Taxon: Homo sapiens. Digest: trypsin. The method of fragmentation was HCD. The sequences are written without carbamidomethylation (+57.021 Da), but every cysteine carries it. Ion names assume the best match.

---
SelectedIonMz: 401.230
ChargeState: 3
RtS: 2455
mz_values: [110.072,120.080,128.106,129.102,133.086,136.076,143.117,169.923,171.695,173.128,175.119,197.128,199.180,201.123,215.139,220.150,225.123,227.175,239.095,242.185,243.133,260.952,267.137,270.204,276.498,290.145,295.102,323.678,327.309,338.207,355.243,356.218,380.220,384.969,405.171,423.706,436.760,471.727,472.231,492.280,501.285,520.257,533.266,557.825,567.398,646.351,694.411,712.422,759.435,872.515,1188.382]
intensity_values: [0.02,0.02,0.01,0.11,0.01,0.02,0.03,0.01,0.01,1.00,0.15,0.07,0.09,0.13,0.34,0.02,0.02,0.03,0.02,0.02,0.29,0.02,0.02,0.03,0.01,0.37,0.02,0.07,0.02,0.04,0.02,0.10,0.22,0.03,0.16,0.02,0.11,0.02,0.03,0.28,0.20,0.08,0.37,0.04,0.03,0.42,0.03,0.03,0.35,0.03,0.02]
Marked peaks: 175.119 is y1, 290.145 is y2, 405.171 is y3, 533.266 is y4, 267.137 is y4²⁺, 646.351 is y5, 323.678 is y5²⁺, 759.435 is y6, 380.220 is y6²⁺, 872.515 is y7, 436.760 is y7²⁺, 501.285 is y8²⁺, 557.825 is y9²⁺, 201.123 is b2, 492.280 is y8-H2O²⁺, 173.128 is a2, 199.180 is internal IL-CO, 215.139 is internal LE-CO, 225.123 is internal LE-H2O, 227.175 is internal IL, 242.185 is internal LK, 243.133 is internal LE, 338.207 is internal LEI-H2O, 356.218 is internal LEI
Best candidate: SLEILLKDDR (99%)
Elemental formula: C52H92N14O18
Monoisotopic mass: 1200.6714 Da
Bonds covered: 9 of 9
Organism: Homo sapiens
Precursor neutral mass: 1200.668 Da
Order not fixed by the main ion series: none